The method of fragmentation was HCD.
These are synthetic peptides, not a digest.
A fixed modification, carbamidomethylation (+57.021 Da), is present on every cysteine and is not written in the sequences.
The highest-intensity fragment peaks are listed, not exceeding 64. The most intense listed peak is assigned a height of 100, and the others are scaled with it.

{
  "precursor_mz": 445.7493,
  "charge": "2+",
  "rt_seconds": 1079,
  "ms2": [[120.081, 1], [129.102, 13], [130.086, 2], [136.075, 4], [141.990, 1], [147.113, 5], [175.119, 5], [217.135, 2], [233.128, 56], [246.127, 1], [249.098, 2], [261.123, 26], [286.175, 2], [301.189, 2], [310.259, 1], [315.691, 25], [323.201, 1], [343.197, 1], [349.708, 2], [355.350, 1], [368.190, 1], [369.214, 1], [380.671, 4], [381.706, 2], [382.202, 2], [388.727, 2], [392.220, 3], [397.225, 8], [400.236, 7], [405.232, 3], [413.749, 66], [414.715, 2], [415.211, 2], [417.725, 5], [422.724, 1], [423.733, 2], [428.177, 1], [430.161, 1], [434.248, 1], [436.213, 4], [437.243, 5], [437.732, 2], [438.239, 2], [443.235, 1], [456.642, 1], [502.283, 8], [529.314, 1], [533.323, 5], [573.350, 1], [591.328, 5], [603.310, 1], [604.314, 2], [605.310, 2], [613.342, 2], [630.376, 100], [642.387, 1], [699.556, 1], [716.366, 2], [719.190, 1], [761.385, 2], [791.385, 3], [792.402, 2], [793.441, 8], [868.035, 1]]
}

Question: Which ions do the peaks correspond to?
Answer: y1-H2O 129.102, y1-NH3 130.086, imm. Y 136.075, y1 147.113, a2 233.128, b2 261.123, y5²⁺ 315.691, y6²⁺ 397.225, y4 533.323, y5 630.376, y6 793.441

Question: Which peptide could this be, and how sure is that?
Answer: PYPVMRK
Confidence in the match: high, 98%

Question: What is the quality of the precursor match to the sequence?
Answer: The m/z should be 445.7495 in theory, so the error is -0.4 ppm.